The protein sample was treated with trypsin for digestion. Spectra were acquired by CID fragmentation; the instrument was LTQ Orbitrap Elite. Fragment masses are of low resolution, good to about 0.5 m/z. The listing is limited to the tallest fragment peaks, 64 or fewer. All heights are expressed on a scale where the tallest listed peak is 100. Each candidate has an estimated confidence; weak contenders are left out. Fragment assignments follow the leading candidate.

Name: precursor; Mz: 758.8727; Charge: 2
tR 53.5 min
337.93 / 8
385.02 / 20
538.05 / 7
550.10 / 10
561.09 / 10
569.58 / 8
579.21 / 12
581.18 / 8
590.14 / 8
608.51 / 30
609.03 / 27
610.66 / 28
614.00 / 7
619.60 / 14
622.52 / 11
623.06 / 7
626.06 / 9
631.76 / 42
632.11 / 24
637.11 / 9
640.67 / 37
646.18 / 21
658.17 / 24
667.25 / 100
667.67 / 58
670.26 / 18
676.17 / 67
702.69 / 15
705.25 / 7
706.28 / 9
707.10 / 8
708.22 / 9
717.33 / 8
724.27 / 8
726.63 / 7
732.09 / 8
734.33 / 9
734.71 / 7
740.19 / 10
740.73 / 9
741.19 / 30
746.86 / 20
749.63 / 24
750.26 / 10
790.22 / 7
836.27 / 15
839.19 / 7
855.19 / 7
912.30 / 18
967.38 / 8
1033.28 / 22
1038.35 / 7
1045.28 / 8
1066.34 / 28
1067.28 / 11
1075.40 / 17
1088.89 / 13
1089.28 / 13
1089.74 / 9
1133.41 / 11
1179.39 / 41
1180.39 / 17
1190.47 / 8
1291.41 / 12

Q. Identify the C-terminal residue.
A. F = phenylalanine.

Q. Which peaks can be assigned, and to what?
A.
  337.93 y(3)
  637.11 b(7)
  724.27 b(8)
  839.19 b(9)
  1066.34 b(11)
  1179.39 b(12)
  640.67 b(13)++
  706.28 b(8)-H2O
  550.10 b(6) or y(5)
  967.38 y(9) or b(10)
  1067.28 b(11) 13C
  1180.39 b(12) 13C

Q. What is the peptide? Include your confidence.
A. AHAQAASSDQVLTAF
Confidence in the match: 99%
Next best: none

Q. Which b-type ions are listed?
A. b7, b8, b9, b11, b12 and b13.

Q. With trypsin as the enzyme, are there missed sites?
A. The peptide contains none.

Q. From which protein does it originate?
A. Acyl-CoA dehydrogenase (ELI03_21165, A0A4Q8Y3P3, Rhizobium leguminosarum), residues 171 to 185 (other genes whose proteins hold it: 27).